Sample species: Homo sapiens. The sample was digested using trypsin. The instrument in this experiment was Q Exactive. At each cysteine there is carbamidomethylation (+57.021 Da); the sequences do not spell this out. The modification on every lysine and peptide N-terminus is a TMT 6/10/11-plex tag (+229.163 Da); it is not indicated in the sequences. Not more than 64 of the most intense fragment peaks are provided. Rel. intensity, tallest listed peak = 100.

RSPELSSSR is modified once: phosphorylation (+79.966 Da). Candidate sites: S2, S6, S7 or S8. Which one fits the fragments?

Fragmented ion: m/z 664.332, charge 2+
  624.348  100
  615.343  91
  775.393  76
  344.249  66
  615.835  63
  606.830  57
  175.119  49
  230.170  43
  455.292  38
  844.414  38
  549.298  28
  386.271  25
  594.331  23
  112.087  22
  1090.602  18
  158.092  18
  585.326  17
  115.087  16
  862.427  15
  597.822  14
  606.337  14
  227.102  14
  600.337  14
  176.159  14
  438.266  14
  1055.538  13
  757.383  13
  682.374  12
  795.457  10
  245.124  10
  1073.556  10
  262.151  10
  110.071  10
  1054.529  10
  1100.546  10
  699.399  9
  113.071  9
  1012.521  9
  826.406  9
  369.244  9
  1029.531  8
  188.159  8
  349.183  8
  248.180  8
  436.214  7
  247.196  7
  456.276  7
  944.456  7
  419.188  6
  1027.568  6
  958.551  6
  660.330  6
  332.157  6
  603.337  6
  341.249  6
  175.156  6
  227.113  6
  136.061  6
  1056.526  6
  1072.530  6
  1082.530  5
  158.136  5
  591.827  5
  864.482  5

The modification must be on S2, not on S6, to fit y4 at 436.214, y5 at 549.298 and y7 at 775.393. On the basis of y3 at 349.183, y5 at 549.298 and y7 at 775.393, the site that fits is S2, not S7. For y2 at 262.151, y5 at 549.298 and y7 at 775.393, S2 gives a match and placement on S8 gives none. Answer: S2 (RS(+79.97)PELSSSR).

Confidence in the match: 0.95
Ions assigned:
112.087 → R-NH3 immonium
158.092 → y1-NH3
175.119 → y1
230.170 → cleaved tag
245.124 → y2-NH3
262.151 → y2
332.157 → y3-NH3
349.183 → y3
386.271 → b1
419.188 → y4-NH3
436.214 → y4
455.292 → b2-H3PO4
549.298 → y5
615.343 → p-H3PO4++
660.330 → y6-H2O
757.383 → y7-H2O
775.393 → y7
844.414 → y8-H3PO4